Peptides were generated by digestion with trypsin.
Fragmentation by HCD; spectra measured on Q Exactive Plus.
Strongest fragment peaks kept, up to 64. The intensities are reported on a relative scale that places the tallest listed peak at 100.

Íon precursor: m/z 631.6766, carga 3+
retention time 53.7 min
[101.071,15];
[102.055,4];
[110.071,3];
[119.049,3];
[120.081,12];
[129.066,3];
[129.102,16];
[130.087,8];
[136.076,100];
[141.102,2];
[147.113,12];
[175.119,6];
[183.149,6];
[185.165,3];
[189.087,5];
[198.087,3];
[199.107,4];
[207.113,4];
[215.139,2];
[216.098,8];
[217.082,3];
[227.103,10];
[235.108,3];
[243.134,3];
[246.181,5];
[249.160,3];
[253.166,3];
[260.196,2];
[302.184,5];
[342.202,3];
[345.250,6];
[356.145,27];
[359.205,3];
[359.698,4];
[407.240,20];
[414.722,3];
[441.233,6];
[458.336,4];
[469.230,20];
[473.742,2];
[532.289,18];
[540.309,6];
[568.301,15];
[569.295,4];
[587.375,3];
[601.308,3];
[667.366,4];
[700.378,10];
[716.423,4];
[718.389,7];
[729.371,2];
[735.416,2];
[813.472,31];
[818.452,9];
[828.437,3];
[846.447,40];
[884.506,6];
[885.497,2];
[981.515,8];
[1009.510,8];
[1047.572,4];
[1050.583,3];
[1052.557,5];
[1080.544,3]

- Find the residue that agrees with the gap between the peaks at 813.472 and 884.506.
  The residue matching the gap of 71.034 is alanine (A), residue mass 71.037.

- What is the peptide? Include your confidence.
  LRFDVSQYAPEEIVVK
Chance of being right: 0.99
Next best: none close

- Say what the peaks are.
  101.071 [immonium Q], 102.055 [immonium E], 120.081 [immonium F], 129.102 [y1-H2O], 130.087 [y1-NH3], 136.076 [immonium Y], 147.113 [y1], 198.087 [internal-SQ-H2O], 199.107 [internal-PE-CO], 207.113 [internal-YA-CO], 215.139 [internal-EI-CO], 216.098 [internal-SQ], 227.103 [internal-PE], 235.108 [internal-YA], 243.134 [internal-EI], 246.181 [y2], 253.166 [b2-NH3], 342.202 [internal-EIV], 345.250 [y3], 356.145 [internal-PEE], 359.698 [b6^2], 407.240 [y7^2], 414.722 [b7-H2O^2], 458.336 [y4], 469.230 [internal-PEEI], 532.289 [b4], 568.301 [internal-PEEIV], 587.375 [y5], 667.366 [internal-PEEIVV], 700.378 [b6-H2O], 716.423 [y6], 718.389 [b6], 813.472 [y7], 818.452 [a7], 828.437 [b7-H2O], 846.447 [b7], 884.506 [y8], 981.515 [a8], 1009.510 [b8], 1047.572 [y9], 1052.557 [a9], 1080.544 [b9]

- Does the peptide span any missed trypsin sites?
  Number missed: 1, directly after R2.